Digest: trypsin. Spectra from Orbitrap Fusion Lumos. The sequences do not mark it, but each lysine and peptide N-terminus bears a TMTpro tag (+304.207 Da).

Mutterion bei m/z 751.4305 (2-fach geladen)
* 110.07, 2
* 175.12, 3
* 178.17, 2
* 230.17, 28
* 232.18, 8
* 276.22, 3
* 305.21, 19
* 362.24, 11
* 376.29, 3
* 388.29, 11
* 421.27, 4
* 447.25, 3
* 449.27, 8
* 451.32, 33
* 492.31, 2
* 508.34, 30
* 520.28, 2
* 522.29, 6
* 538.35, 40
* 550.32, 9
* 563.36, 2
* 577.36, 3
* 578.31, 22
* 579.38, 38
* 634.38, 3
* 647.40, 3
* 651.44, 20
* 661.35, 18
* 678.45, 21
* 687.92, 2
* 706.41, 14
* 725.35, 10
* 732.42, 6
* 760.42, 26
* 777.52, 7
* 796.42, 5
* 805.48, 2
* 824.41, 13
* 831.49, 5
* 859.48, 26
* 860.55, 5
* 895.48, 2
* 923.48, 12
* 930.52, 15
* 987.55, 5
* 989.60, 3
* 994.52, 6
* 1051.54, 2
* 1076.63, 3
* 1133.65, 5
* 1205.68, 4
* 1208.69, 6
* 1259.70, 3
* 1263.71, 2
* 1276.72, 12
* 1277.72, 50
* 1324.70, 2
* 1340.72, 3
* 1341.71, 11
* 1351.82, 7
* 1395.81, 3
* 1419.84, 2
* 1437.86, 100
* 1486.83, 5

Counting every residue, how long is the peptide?
Number of residues: 9.

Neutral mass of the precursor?
M = (m/z − 1.00728) × 2 = 1500.846 Da.

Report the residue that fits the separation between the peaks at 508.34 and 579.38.
Here the gap is 71.04, a match for alanine (A) with its residue mass of 71.04.

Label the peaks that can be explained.
y1 +K = 451.32, y2 +G = 508.34, y3 +A = 579.38, y4 +V = 678.45, y5 +V = 777.52, b1 +G = 362.24, b2 +S = 449.27, b3 +E = 578.31, b4 +M[+15.9949] = 725.35, b5 +V = 824.41, b6 +V = 923.48, b7 +A = 994.52, b8 +G = 1051.54, y6-CH4SO = 860.55, y7-CH4SO = 989.60, y8-CH4SO = 1076.63, b4-CH4SO = 661.35, b5-CH4SO = 760.42, b6-CH4SO = 859.48, b7-CH4SO = 930.52, b8-CH4SO = 987.55, a2 = 421.27, a3 = 550.32, a5 = 796.42, a6 = 895.48, intact tag = 305.21

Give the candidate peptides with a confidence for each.
GSEM[+15.9949]VVAGK (confidence 0.99)

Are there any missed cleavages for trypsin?
None present.

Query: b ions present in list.
b1, b2, b3, b4, b5, b6, b7 and b8.